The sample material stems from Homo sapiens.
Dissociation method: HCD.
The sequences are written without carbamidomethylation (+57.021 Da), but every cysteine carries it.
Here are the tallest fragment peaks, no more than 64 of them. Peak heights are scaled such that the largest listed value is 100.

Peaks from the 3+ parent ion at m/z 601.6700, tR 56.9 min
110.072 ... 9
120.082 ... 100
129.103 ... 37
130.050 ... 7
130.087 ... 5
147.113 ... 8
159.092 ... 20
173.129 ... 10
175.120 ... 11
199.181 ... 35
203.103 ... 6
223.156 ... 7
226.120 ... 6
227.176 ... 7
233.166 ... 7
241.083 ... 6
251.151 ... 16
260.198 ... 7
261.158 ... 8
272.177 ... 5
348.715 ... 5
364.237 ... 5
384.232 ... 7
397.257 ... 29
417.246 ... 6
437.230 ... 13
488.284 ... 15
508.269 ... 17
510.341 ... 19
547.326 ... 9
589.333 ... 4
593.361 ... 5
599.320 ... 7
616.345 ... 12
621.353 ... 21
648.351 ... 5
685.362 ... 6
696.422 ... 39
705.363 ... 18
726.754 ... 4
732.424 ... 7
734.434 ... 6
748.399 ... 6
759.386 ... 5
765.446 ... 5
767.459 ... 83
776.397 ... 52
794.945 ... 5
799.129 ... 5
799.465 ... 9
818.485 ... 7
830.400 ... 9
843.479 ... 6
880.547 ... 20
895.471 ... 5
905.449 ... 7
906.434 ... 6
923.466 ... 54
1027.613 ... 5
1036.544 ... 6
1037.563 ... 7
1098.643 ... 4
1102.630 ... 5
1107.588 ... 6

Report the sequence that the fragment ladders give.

A precursor at m/z 601.6700 with charge 3+ means a neutral mass of 1801.988 Da.

We read the y series from the C-terminus, starting from water plus a proton (19.018):
y1 147.113: +128.095 = K
y2 260.198: +113.085 = L/I
y3 397.257: +137.059 = H
y4 510.341: +113.084 = L/I
y5 696.422: +186.081 = W
y6 767.459: +71.037 = A
y7 880.547: +113.088 = L/I
y8 1027.613: +147.066 = F
y9 1098.643: +71.030 = A
Step from the last y ion to MH+: 704.35 = an unassigned stretch

b series from the N-terminal end, starting value H+ (1.007):
b ion 705.363: +704.356 = an unassigned stretch
b ion 776.397: +71.034 = A
b ion 923.466: +147.069 = F
b ion 1036.544: +113.078 = L/I
b ion 1107.588: +71.044 = A

Together the steps give [704.356]AFLAWLHLK, with each open stretch written as its mass. L is written for L/I.

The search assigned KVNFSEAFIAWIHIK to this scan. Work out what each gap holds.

704.356: KVNFSE, 704.349 by calculation
Calculated mass 1801.988 Da; observed 1801.988 Da.

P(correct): 0.90
Peak identities:
110.072 → imm H
120.082 → imm F
129.103 → y1-18
130.087 → y1-17
147.113 → y1
159.092 → imm W
223.156 → internal IH-28
251.151 → internal IH
260.198 → y2
348.715 → y5^2
364.237 → internal IHI
384.232 → y6^2
397.257 → y3
437.230 → internal WIH
508.269 → internal AWIH
510.341 → y4
696.422 → y5
705.363 → b6
748.399 → a7
767.459 → y6
776.397 → b7
880.547 → y7
895.471 → a8
905.449 → b8-18
906.434 → b8-17
923.466 → b8
1027.613 → y8
1036.544 → b9
1098.643 → y9
1107.588 → b10